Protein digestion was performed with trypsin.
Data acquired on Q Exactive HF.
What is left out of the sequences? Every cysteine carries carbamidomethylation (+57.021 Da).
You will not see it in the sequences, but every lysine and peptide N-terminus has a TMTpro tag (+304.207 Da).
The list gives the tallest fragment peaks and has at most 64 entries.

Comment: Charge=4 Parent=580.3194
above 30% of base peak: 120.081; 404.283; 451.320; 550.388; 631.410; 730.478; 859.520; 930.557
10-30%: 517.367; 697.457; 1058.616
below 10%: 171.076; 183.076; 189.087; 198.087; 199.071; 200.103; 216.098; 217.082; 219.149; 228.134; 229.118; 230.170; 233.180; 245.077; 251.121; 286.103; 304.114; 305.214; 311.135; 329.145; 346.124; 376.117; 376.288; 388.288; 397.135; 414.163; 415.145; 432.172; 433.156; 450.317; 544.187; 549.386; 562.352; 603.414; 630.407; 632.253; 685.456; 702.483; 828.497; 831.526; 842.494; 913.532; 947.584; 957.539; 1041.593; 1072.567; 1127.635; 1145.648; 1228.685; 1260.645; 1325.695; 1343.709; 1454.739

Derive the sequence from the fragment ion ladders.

A neutral mass of 2317.248 Da follows from the precursor at m/z 580.3194 with charge 4+.

In the y series, reading runs from the C-terminus and begins at water plus a proton (19.018):
y1 451.320: +432.302 = K(+304.21)
y2 550.388: +99.068 = V
y3 697.457: +147.069 = F
y4 828.497: +131.040 = M
y5 957.539: +129.042 = E
y6 1072.567: +115.028 = D
y8 1260.645: +188.078 = a gap that may be G + M, or S + T (this step gives no order)
Taking the last y ion from MH+ leaves 1057.61 = an open gap

b ions in order from the N-terminus, measured from a proton (1.007):
b1 404.283: +403.276 = V with the terminal +304.21
b2 517.367: +113.084 = L/I
b3 631.410: +114.043 = N
b4 730.478: +99.068 = V
b5 859.520: +129.042 = E
b6 930.557: +71.037 = A
b7 1058.616: +128.059 = Q
b8 1145.648: +87.032 = S

Joining the ladders at b 1145.648 and y 1072.567: 101.05 = T

The spectrum is assigned to VLNVEAQSTDEMFVK, calculated mass 2317.248 Da. The masses do not tell L from I, so that choice is not read from the ladders.

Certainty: high
Ions assigned: 120.081: Imm-F; 171.076: int ST-18; 189.087: int ST; 198.087: int QS-18; 199.071: int TD-18; 200.103: int AQ; 216.098: int QS; 217.082: int TD; 228.134: int LN; 229.118: int VE; 245.077: int DE; 286.103: int STD-18; 304.114: int STD; 305.214: cleaved tag; 311.135: int EAQ-18; 329.145: int EAQ; 346.124: int TDE; 376.117: int DEM; 376.288: a1; 404.283: b1; 432.172: int QSTD; 433.156: int STDE; 451.320: y1; 517.367: b2; 550.388: y2; 603.414: a3; 631.410: b3; 697.457: y3; 702.483: a4; 730.478: b4; 828.497: y4; 831.526: a5; 842.494: b5-17; 859.520: b5; 913.532: b6-17; 930.557: b6; 957.539: y5; 1041.593: b7-17; 1058.616: b7; 1072.567: y6; 1127.635: b8-18; 1145.648: b8; 1228.685: b9-18; 1260.645: y8; 1343.709: b10-18